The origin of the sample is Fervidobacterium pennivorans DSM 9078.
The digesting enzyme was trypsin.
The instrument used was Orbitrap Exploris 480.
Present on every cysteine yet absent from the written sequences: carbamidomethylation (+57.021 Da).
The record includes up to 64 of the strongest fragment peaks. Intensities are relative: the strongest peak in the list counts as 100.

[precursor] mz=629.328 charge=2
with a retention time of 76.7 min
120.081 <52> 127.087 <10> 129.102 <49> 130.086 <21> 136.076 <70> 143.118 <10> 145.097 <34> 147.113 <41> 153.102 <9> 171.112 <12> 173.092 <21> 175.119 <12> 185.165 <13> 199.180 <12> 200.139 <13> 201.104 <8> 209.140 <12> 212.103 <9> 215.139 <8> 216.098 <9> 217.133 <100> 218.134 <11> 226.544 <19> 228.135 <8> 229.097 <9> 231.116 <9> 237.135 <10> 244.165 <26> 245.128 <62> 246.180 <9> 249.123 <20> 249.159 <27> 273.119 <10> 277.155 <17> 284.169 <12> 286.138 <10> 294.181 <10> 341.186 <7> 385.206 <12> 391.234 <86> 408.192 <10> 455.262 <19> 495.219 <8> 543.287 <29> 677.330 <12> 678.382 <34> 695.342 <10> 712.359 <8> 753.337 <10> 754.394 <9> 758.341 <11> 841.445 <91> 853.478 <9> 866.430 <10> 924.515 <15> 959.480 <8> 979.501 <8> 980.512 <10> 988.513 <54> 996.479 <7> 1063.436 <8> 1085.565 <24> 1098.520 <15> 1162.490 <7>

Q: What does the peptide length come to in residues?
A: A total of 11 residues.

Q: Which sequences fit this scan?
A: ATPFYSSLPFK
ID confidence: near certain, 99%

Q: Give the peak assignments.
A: 217.133 = int. PF-CO | 841.445 = y7 | 391.234 = y3 | 136.076 = Y immonium | 245.128 = int. PF | 988.513 = y8 | 120.081 = F immonium | 129.102 = y1-H2O | 147.113 = y1 | 145.097 = a2 | 678.382 = y6 | 543.287 = y9^2+ | 1085.565 = y9 | 173.092 = b2 | 130.086 = y1-NH3 | 277.155 = y2-NH3 | 385.206 = int. SSLP | 695.342 = int. PFYSSL | 294.181 = y2 | 408.192 = int. PFY

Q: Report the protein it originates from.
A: Carbohydrate ABC transporter substrate-binding protein, CUT1 family (Ferpe_0815, H9UBN8), residues 260 to 270.

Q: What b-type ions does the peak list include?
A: b2.

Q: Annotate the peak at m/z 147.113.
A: The signal at m/z 147.113 is annotated y1: the last residue (K), charge 1+.